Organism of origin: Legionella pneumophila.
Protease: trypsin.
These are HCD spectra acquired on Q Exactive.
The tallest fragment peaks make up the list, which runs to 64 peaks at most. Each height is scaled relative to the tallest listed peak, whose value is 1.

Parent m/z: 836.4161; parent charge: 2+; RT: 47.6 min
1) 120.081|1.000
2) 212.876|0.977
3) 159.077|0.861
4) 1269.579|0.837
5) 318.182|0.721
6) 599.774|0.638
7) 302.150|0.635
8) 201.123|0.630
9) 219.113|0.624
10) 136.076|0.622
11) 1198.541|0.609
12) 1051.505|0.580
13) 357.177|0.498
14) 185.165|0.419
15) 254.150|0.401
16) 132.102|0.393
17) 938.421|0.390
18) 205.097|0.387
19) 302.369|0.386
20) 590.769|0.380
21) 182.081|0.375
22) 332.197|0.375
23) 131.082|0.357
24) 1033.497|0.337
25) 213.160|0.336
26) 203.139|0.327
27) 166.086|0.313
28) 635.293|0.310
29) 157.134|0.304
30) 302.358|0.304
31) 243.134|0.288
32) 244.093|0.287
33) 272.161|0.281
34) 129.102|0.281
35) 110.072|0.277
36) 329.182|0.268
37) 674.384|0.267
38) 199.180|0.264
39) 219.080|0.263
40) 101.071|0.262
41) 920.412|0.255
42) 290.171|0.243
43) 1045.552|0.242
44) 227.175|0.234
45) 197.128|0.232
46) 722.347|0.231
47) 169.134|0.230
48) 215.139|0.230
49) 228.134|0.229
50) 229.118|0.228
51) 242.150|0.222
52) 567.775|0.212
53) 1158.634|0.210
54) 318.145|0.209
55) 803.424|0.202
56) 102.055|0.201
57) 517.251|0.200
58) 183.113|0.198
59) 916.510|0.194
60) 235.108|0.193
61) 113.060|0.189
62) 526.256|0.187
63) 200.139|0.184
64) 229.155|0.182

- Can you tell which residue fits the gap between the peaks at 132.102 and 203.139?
  Spacing 71.037 -> alanine (A), residue mass 71.037.

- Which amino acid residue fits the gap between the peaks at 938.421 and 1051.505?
  Delta = 113.084; match: leucine or isoleucine (L/I) (residue mass 113.084).

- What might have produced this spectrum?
  DIQDHLDTLM[Oxidation]AISAL
Match confidence: 0.99

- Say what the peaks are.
  132.102 y1, 203.139 y2, 290.171 y3, 229.118 b2, 357.177 b3, 722.347 b6, 938.421 b8, 1051.505 b9, 526.256 b9^2+, 1198.541 b10, 599.774 b10^2+, 1269.579 b11, 635.293 b11^2+, 272.161 y3-H2O, 1045.552 y10-H2O, 920.412 b8-H2O, 1033.497 b9-H2O, 517.251 b9-H2O^2+, 590.769 b10-H2O^2+, 201.123 a2, 329.182 a3, 101.071 immonium Q, 110.072 immonium H